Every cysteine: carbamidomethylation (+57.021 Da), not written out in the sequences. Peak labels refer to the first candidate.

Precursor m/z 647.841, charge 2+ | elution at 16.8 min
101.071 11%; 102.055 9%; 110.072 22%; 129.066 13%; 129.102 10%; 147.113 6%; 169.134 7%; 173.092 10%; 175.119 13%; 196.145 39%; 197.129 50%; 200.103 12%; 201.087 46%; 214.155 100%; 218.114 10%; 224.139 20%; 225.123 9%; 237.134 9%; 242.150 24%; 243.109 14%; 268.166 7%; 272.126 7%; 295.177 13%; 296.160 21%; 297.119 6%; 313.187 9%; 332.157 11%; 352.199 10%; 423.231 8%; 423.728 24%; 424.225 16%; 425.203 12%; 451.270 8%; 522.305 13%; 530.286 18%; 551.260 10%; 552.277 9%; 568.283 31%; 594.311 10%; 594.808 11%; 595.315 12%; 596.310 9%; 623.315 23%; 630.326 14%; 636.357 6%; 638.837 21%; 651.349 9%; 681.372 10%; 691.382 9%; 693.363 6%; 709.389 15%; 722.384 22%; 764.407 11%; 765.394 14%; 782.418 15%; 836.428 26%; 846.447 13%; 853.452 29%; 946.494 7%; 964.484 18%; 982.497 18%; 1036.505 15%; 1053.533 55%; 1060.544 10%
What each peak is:
- y2 +QA, 218.114
- y3 +N, 332.157
- y5 +HV, 568.283
- y6 +L, 681.372
- y7 +T, 782.418
- y8 +A, 853.452
- y9 +E, 982.497
- y10 +A, 1053.533
- b2 +QI, 242.150
- b3 +A, 313.187
- y2-H2O, 200.103
- y2-NH3, 201.087
- y5-NH3, 551.260
- y7-H2O, 764.407
- y7-NH3, 765.394
- y8-NH3, 836.428
- y9-H2O, 964.484
- y10-NH3, 1036.505
- b2-H2O, 224.139
- b2-NH3, 225.123
- b3-H2O, 295.177
- b3-NH3, 296.160
- b4-NH3, 425.203
- b6-H2O, 596.310
- b7-H2O, 709.389
- b8-H2O, 846.447
- b8-H2O++, 423.728
- b9-NH3, 946.494
- b10-NH3, 1060.544
- b10-H2O++, 530.286
- b11-H2O++, 594.311
- b11-NH3++, 594.808
- a1, 101.071
- a2, 214.155
- parent-H2O++, 638.837
- AT internal, 173.092
- HV internal, 237.134
- NQ internal, 243.109
- AEA internal, 272.126
- TLH internal, 352.199
- imm E, 102.055
- imm H, 110.072
- b11-NH3++ isotope, 595.315
Sequences that fit:
* QIAEATLHVNQA, 99%
Formula: C55H91N17O19
Calculated monoisotopic mass: 1293.6677 Da
Taxon: Vibrio cholerae
Peptide ends: one end was not made by the enzyme
Order not shown by the fragments: Q1-I2, H8-V9, Q11-A12

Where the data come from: The sample originates from Vibrio cholerae O1 biovar El Tor str. N16961. Conditions of this sample: strain: N16961; material: membrane fraction; fraction: gel band 10. The proteins had been digested by trypsin. The mass spectrometer used for acquisition was Orbitrap Fusion Lumos.